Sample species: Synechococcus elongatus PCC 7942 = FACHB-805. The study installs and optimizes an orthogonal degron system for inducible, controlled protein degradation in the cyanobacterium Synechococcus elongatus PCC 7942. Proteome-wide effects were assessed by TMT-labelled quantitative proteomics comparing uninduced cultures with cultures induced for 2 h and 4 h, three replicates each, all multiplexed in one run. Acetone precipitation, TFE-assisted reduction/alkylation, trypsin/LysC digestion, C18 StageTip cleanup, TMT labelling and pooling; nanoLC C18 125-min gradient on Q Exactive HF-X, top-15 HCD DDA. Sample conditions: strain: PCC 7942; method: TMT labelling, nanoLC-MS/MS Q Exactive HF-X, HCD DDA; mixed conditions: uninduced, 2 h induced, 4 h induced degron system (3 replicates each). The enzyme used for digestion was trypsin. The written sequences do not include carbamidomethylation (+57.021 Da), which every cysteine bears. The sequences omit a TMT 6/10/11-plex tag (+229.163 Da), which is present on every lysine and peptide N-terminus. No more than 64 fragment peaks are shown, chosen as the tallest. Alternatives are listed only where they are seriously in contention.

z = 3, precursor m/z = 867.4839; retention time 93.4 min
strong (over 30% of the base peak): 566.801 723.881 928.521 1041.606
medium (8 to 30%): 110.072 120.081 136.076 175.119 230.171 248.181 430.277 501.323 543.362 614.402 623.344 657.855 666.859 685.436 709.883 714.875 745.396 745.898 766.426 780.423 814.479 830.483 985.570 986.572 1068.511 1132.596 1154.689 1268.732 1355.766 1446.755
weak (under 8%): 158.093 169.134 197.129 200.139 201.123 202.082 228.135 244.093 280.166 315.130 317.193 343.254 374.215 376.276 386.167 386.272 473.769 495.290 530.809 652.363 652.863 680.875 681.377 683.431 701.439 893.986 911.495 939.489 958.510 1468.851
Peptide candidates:
#1 RTPGFTGADLSNLLNEAAILAAR (very strong)
Modifications: only the fixed ones
Formula: C111[13C]4H191N32[15N]O35
Calculated monoisotopic mass: 2599.4285 Da
Precursor error: +0.5 ppm
Bonds covered: 15 of 22
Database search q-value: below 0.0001
From protein: ATP-dependent zinc metalloprotease FtsH (ftsH, Q31RJ0)
Position in protein: 358-380
Observed mass: 2599.430 Da
Order not shown by the fragments: T2-G7, A8-D9
Peak assignments:
m/z 120.081: immonium F
m/z 158.093: y1-NH3
m/z 175.119: y1
m/z 200.139: int. NL-CO
m/z 201.123: int. LS
m/z 202.082: int. SN
m/z 228.135: int. NL
m/z 230.171: whole tag
m/z 244.093: int. NE
m/z 315.130: int. NEA
m/z 317.193: y3
m/z 386.167: int. NEAA
m/z 386.272: b1
m/z 430.277: y4
m/z 473.769: b7^2
m/z 543.362: y5
m/z 566.801: b9^2
m/z 614.402: y6
m/z 623.344: b10^2
m/z 657.855: b11-H2O^2
m/z 666.859: b11^2
m/z 685.436: y7
m/z 714.875: b12-H2O^2
m/z 723.881: b12^2
m/z 780.423: b13^2
m/z 814.479: y8
m/z 893.986: b15^2
m/z 911.495: y9-NH3
m/z 928.521: y9
m/z 958.510: b16^2
m/z 1041.606: y10
m/z 1132.596: b9
m/z 1154.689: y11
m/z 1268.732: y12
m/z 1355.766: y13
m/z 1446.755: b12
m/z 1468.851: y14